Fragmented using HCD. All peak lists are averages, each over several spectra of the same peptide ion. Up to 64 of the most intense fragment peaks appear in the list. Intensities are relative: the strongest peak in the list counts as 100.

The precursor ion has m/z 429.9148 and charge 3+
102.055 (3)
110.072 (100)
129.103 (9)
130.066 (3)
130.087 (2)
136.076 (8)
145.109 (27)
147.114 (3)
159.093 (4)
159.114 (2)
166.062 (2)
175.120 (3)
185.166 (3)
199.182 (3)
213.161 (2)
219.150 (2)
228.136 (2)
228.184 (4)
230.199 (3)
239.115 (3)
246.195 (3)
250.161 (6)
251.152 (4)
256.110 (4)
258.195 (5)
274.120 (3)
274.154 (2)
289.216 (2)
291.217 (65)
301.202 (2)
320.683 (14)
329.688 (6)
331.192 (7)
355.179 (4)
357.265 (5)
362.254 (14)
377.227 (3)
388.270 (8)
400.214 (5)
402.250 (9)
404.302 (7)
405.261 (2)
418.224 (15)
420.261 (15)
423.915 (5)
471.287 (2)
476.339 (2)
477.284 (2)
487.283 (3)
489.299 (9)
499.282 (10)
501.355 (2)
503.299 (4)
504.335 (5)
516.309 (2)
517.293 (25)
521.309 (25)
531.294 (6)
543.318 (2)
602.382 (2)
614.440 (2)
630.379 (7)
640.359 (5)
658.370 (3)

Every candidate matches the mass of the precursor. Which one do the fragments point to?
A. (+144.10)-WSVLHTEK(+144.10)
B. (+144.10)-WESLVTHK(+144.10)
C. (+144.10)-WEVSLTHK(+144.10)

It is A, (+144.10)-WSVLHTEK(+144.10).

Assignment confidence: high, 99%
Peak annotations:
102.055 → imm(E)
110.072 → imm(H)
145.109 → intact tag
159.093 → imm(W)
185.166 → internal VL-CO
213.161 → internal VL
239.115 → internal HT
251.152 → internal LH
291.217 → y1
320.683 → y4-H2O++
329.688 → y4++
331.192 → b1
377.227 → y5-H2O++
400.214 → b2-H2O
402.250 → y2-H2O
418.224 → b2
420.261 → y2
423.915 → precursor-H2O+++
489.299 → a3
503.299 → y3-H2O
517.293 → b3
521.309 → y3
602.382 → a4
630.379 → b4
640.359 → y4-H2O
658.370 → y4